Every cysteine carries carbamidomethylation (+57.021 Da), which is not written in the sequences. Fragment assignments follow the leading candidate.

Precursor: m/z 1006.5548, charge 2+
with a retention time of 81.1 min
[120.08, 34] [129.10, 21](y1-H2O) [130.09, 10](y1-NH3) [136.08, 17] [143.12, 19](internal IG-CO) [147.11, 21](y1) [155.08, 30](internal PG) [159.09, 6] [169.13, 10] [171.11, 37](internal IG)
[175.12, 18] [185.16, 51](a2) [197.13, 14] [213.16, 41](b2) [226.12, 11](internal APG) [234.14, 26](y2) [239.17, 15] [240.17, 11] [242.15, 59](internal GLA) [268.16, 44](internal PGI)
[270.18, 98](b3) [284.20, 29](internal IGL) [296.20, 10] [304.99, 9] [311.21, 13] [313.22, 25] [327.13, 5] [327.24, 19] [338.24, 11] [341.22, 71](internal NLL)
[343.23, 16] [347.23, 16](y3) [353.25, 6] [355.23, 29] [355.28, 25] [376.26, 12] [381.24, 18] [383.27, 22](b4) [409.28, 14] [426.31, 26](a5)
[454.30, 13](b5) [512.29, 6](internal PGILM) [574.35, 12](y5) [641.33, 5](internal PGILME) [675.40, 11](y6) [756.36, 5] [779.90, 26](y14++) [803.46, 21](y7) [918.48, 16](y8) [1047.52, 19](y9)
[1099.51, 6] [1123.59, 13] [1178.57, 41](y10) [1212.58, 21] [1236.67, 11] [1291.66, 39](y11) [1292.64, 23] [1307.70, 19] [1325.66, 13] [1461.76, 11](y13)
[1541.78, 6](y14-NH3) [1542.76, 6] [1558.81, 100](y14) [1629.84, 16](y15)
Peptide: VIGLAPGILMEDQTNLLSK, probability 99%
PTMs: none; Formula: C89H154N22O28S; Error: -3.6 ppm; Bond coverage: 15 of 18; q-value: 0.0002; Source protein: AP-5 complex subunit zeta-1 (Ap5z1, Q3U829); Location: 159-177; Organism: Mus musculus; Observed mass: 2011.095 Da; Order not shown by the fragments: V1-I2, G7-I8, N15-L16

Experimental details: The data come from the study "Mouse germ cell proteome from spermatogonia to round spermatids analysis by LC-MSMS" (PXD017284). Biological source: Mus musculus. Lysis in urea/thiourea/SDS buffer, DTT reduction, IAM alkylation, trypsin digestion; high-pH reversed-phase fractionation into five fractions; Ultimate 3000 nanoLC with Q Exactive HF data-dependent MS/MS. The sample: material: male germ cells; fraction: fraction 4. Digestion was done with trypsin. For these measurements the instrument was Q Exactive HF and fragmentation was done by HCD.